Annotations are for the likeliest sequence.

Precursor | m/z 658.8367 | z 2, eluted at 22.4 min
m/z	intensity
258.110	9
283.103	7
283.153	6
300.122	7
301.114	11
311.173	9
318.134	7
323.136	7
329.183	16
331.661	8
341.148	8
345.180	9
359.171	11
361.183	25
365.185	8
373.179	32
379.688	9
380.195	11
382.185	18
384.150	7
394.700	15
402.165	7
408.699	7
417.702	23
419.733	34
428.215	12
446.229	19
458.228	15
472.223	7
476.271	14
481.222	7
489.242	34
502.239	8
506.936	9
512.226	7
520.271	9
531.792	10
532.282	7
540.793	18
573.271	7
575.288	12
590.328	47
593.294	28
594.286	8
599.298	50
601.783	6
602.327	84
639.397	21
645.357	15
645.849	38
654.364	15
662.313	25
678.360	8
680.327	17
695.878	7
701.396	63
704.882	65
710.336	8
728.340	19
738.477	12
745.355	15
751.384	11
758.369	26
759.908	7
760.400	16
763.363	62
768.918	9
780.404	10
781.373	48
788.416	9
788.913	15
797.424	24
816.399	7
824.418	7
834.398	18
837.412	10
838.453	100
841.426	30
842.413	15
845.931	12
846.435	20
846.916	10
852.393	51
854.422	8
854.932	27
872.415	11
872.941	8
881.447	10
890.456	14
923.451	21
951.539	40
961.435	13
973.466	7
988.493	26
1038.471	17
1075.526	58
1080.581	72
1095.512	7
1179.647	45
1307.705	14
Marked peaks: 365.185 is y(3) +MSK | 599.298 is y(5) +PH | 728.340 is y(6) +E | 841.426 is y(7) +L | 988.493 is y(8) +F | 1075.526 is y(9) +S | 329.183 is b(4) | 710.336 is y(6)-H2O | 311.173 is b(4)-H2O | 797.424 is b(8)-H2O
Candidates:
#1 AAVSFLEPHMSK (prob. 0.90)
Calculated monoisotopic mass: 1315.6595 Da
Error: -0.5 ppm
Bond coverage: 6 of 11
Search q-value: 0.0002
Taxon: Myxococcus xanthus
Precursor neutral mass: 1315.659 Da
Order not shown by the fragments: A1-V3, P8-H9, M10-K12
Another precursor seems to contribute: KSETFSTAADGQTQVEIHVLQGER [z=4] - 345.180 is b(3) | 361.183 is y(3) | 489.242 is y(4) | 593.294 is b(5) | 602.327 is y(5) | 680.327 is b(6) | 701.396 is y(6) | 781.373 is b(7) | 838.453 is y(7) | 923.451 is b(9) | 951.539 is y(8) | 1038.471 is b(10) | 1080.581 is y(9) | 1179.647 is y(10) | 1307.705 is y(11)

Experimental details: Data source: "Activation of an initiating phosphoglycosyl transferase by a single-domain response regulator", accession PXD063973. The analysed material came from Myxococcus xanthus DK 1622. The digest was prepared with trypsin. Instrument: Orbitrap Exploris 480, HCD.